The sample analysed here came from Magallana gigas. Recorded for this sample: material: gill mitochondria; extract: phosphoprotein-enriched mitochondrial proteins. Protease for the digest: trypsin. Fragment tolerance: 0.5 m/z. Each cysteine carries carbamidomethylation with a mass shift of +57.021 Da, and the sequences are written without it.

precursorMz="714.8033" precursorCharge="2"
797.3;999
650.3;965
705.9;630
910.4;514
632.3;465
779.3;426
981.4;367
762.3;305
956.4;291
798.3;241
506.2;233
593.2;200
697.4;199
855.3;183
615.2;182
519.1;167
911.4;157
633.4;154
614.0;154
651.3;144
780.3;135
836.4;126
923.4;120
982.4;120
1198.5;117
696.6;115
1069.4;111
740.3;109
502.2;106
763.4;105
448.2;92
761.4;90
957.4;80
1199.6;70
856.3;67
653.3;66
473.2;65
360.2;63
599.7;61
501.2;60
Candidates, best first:
- DSNMALFGSDTDR - 0.99
Formula: C57H89N17O24S
Calculated monoisotopic mass: 1427.5987 Da
Precursor error: -4.7 ppm
Cleavages seen: 7 of 12
Protein: Actin-modulator (CGI_10002689, K1PE57)
Residues: 14-26
Protein's organism: Magallana gigas
Measured neutral mass: 1427.592 Da
Stretches of unproven order: D1-S2, N3-M4, D10-R13
Identified fragments:
b4+	448.2
b5-H2O+	501.2
b5-NH3+	502.2
y4+	506.2
b5+	519.1
y5+	593.2
y11++	614.0
b6-NH3+	615.2
b6+	632.3
b6+ iso1	633.4
y6+	650.3
y6+ iso1	651.3
precursor-H2O++	705.9
b7-H2O+	761.4
b7-NH3+	762.3
b7-NH3+ iso1	763.4
b7+	779.3
y7+	797.3
y7+ iso1	798.3
b8+	836.4
y8+	910.4
y8+ iso1	911.4
b9+	923.4
y9+	981.4
y9+ iso1	982.4